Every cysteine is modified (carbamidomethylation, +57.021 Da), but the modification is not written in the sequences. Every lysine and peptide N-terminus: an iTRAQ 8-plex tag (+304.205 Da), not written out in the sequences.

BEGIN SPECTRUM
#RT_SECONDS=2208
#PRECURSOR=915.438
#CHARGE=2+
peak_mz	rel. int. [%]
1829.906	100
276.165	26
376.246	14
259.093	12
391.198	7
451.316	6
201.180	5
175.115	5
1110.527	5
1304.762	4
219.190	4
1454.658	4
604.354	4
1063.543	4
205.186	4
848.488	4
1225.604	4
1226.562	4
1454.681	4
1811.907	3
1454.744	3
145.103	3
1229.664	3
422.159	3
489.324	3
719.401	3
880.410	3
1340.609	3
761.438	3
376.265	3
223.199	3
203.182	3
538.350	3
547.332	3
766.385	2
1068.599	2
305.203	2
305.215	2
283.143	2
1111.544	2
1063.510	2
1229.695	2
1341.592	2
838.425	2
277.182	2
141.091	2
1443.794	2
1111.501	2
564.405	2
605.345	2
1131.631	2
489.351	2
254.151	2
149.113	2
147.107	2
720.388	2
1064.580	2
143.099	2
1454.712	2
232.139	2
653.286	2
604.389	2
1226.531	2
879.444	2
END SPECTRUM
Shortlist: unknown

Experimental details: Biological source: Arachis hypogaea. Experimental condition: run type: fraction series; material: shell; extract: high-pH reversed-phase peptide fraction; itraq channels: mixed treatment conditions. Proteolysis: trypsin. Data were collected on TripleTOF 5600.